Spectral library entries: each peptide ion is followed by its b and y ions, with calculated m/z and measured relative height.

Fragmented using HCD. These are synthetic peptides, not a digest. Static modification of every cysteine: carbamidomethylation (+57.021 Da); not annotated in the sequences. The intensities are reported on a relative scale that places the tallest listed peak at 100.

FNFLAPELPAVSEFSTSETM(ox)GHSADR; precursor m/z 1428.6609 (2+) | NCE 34
175.119;14.5 <y1>
262.119;100.0 <b2>
409.187;58.2 <b3>
448.215;13.1 <y4>
522.271;9.3 <b4>
585.274;5.8 <y5>
593.308;11.7 <b5>
642.295;11.8 <y6>
1207.501;7.0 <y11>
1924.834;7.9 <y18>

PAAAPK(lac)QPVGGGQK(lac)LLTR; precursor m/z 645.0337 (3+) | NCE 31
169.097;3.9 <b2>
175.119;16.5 <y1>
240.134;4.5 <b3>
276.167;9.1 <y2>
304.674;12.6 <b6(2+)>
311.171;12.4 <b4>
389.251;3.7 <y3>
408.224;3.4 <b5>
415.758;1.9 <y6(2+)>
444.269;0.6 <y7(2+)>
466.764;0.6 <b9(2+)>
501.291;1.0 <y9(2+)>
502.335;3.6 <y4>
599.351;9.3 <y11(2+)>
608.340;2.6 <b6>
663.380;0.7 <y12(2+)>
702.451;1.4 <y5>
736.399;14.3 <b7>
763.438;0.4 <y13(2+)>
811.965;3.5 <y14(2+)>
830.509;0.4 <y6>
847.483;0.3 <y15(2+)>
887.531;0.3 <y7>
944.552;5.4 <y8>
1001.574;37.9 <y9>
1046.563;100.0 <b11>
1100.642;4.6 <y10>
1197.695;14.2 <y11>

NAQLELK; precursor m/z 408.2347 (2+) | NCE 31
147.113;87.0 <y1>
186.087;61.2 <b2>
260.197;79.8 <y2>
314.146;35.0 <b3>
315.695;5.5 <y5(2+)>
389.239;26.0 <y3>
427.230;6.9 <b4>
502.324;100.0 <y4>
556.273;6.6 <b5>
630.382;92.6 <y5>
669.357;3.9 <b6>
701.419;54.0 <y6>

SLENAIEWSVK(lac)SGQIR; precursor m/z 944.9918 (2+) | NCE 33
175.119;100.0 <y1>
201.123;89.2 <b2>
288.203;29.1 <y2>
473.283;34.5 <y4>
515.246;55.5 <b5>
560.315;46.2 <y5>
760.431;55.2 <y6>
844.934;30.1 <y14(2+)>
1129.552;21.5 <b10>
1132.611;45.1 <y9>
1261.654;71.5 <y10>
1329.668;23.8 <b11>
1688.860;25.7 <y14>

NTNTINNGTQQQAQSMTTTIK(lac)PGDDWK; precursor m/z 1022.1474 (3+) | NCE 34
147.113;9.9 <y1>
216.098;19.1 <b2>
333.192;20.6 <y2>
431.188;16.8 <b4>
448.219;7.0 <y3>
620.267;6.3 <y5>
717.320;100.0 <y6>
917.436;31.9 <y7>
1030.520;7.3 <y8>
1131.568;7.7 <y9>
1232.616;7.1 <y10>
1333.663;6.0 <y11>
1366.625;4.0 <b25(2+)>

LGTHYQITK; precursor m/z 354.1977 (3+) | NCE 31
147.113;52.6 <y1>
171.113;52.1 <b2>
181.126;0.4 <y3(2+)>
248.160;26.7 <y2>
286.645;1.1 <b5(2+)>
326.687;2.0 <y5(2+)>
350.674;1.1 <b6(2+)>
361.245;13.3 <y3>
395.216;70.5 <y6(2+)>
407.216;1.5 <b7(2+)>
409.219;3.9 <b4>
445.740;15.1 <y7(2+)>
457.740;1.3 <b8(2+)>
474.251;100.0 <y8(2+)>
489.303;8.4 <y4>
572.283;1.6 <b5>
652.366;33.8 <y5>
700.341;12.2 <b6>
789.425;8.9 <y6>

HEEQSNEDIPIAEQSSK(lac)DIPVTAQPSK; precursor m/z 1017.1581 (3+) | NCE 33
147.113;17.9 <y1>
234.145;8.6 <y2>
267.109;9.8 <b2>
331.198;47.2 <y3>
459.256;7.9 <y4>
524.210;8.4 <b4>
611.242;9.1 <b5>
631.341;16.8 <y6>
827.462;84.6 <y8>
940.546;8.4 <y9>
969.354;58.7 <b8>
984.518;8.6 <y18(2+)>
1055.573;18.0 <y10>
1082.438;100.0 <b9>
1292.575;15.9 <b11>
1342.721;7.8 <y12>
1429.753;13.4 <y13>

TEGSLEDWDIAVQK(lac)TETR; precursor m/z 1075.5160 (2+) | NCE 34
175.119;34.0 <y1>
231.098;34.3 <b2>
276.167;28.5 <y2>
288.119;12.8 <b3>
375.151;4.7 <b4>
405.209;13.8 <y3>
506.257;28.5 <y4>
706.373;22.2 <y5>
732.305;7.0 <b7>
834.432;56.1 <y6>
933.500;44.2 <y7>
1004.537;100.0 <y8>
1033.411;5.1 <b9>
1117.621;56.6 <y9>
1232.648;64.0 <y10>
1418.727;43.4 <y11>
1533.754;44.3 <y12>
1644.775;5.5 <b14>
1662.797;24.6 <y13>

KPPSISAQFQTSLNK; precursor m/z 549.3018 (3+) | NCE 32
131.081;14.6 <y2(2+)>
147.113;100.0 <y1>
226.155;9.7 <b2>
261.156;42.4 <y2>
305.682;4.6 <b6(2+)>
323.208;1.1 <b3>
341.200;17.6 <b7(2+)>
345.693;3.8 <y6(2+)>
374.240;12.3 <y3>
405.229;12.0 <b8(2+)>
410.240;23.8 <b4>
419.227;6.9 <y7(2+)>
461.272;55.1 <y4>
478.764;1.9 <b9(2+)>
483.256;18.6 <y8(2+)>
523.324;17.0 <b5>
562.320;69.4 <y5>
593.317;11.7 <b11(2+)>
610.356;28.0 <b6>
662.349;6.1 <y12(2+)>
681.393;48.5 <b7>
690.378;28.9 <y6>
809.452;74.9 <b8>
837.446;68.3 <y7>
956.520;10.6 <b9>
1323.690;0.8 <y12>

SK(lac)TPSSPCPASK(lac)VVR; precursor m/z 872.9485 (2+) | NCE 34
175.119;86.9 <y1>
288.155;68.4 <b2>
389.203;100.0 <b3>
828.494;64.2 <y7>

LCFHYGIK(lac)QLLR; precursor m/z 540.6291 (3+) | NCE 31
175.119;100.0 <y1>
279.628;22.1 <b4(2+)>
288.203;29.3 <y2>
365.235;11.0 <y5(2+)>
401.287;36.3 <y3>
421.190;4.3 <b3>
421.777;2.1 <y6(2+)>
529.346;82.0 <y4>
531.819;17.9 <y8(2+)>
600.348;11.7 <y9(2+)>
666.842;3.5 <b10(2+)>
673.883;13.5 <y10(2+)>
729.462;74.8 <y5>
778.334;8.0 <b6>
842.546;11.4 <y6>
899.567;36.2 <y7>
1062.631;46.8 <y8>
1091.534;0.7 <b8>
1199.690;19.0 <y9>

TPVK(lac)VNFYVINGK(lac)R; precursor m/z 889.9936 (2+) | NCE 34
175.119;16.8 <y1>
199.108;18.9 <b2>
298.176;18.2 <b3>
375.235;2.0 <y2>
432.257;7.2 <y3>
498.292;38.8 <b4>
546.299;12.9 <y4>
597.361;8.4 <b5>
659.383;15.7 <y5>
711.404;4.1 <b6>
741.409;1.7 <y11(2+)>
758.452;20.2 <y6>
839.470;3.7 <y13(2+)>
858.472;2.2 <b7>
921.515;34.0 <y7>
1021.535;1.6 <b8>
1068.584;31.4 <y8>
1182.627;100.0 <y9>
1281.695;80.5 <y10>
1481.811;37.5 <y11>
1580.880;14.8 <y12>

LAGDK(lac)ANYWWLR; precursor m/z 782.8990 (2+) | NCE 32
175.119;57.2 <y1>
185.128;56.0 <b2>
242.150;11.5 <b3>
288.203;42.1 <y2>
357.177;14.6 <b4>
469.238;2.4 <y6(2+)>
474.282;64.6 <y3>
557.293;7.2 <b5>
604.814;6.0 <y8(2+)>
628.330;8.3 <b6>
660.362;69.4 <y4>
690.838;2.6 <y10(2+)>
726.357;3.3 <y11(2+)>
742.373;1.7 <b7>
823.425;44.1 <y5>
905.436;3.6 <b8>
937.468;90.3 <y6>
1008.505;100.0 <y7>
1091.516;4.4 <b9>
1208.621;38.9 <y8>
1277.595;0.7 <b10>
1323.648;9.7 <y9>
1380.670;48.1 <y10>
1390.679;1.0 <b11>
1451.707;8.6 <y11>

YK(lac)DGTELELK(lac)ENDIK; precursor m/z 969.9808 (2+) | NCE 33
147.113;28.8 <y1>
260.197;40.9 <y2>
364.187;96.9 <b2>
375.224;15.4 <y3>
479.214;50.5 <b3>
489.267;47.3 <y4>
618.309;55.0 <y5>
818.425;67.6 <y6>
931.509;74.4 <y7>
1060.552;68.8 <y8>
1173.636;49.1 <y9>
1302.679;35.3 <y10>
1403.726;16.9 <y11>
1460.748;42.1 <y12>
1575.775;100.0 <y13>